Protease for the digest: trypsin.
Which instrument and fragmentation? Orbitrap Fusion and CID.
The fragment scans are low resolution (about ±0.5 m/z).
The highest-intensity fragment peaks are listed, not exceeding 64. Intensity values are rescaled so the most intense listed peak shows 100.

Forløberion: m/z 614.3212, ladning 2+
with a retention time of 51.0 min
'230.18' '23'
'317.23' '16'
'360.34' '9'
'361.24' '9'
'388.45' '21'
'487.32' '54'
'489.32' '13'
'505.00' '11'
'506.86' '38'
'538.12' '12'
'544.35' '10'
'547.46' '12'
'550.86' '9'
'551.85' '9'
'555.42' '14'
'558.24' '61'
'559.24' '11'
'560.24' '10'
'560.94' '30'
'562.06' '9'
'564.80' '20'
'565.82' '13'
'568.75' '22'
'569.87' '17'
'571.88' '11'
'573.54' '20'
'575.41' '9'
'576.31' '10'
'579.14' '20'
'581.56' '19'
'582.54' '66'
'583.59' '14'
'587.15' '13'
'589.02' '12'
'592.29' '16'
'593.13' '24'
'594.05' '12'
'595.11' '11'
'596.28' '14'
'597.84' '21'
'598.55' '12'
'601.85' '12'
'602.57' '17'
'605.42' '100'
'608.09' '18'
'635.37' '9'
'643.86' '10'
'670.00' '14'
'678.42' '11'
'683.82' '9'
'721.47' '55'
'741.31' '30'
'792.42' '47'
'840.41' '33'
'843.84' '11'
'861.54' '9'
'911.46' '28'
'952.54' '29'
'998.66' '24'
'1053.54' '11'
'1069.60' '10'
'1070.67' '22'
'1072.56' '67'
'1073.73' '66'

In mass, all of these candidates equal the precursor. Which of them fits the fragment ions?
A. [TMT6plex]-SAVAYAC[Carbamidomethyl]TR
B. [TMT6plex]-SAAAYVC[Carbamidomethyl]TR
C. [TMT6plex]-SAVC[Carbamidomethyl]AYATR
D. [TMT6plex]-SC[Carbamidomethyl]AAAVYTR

The answer is [TMT6plex]-SAVAYAC[Carbamidomethyl]TR, option A.

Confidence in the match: secure, 99%
Peak identities: b1 at 317.23, a2 at 360.34, b3 at 487.32, b4 at 558.24, b4 iso1 at 559.24, parent-H2O 2+ at 605.42, b5 at 721.47, y6 at 741.31, b6 at 792.42, y7 at 840.41, y8 at 911.46, b7 at 952.54, b8 at 1053.54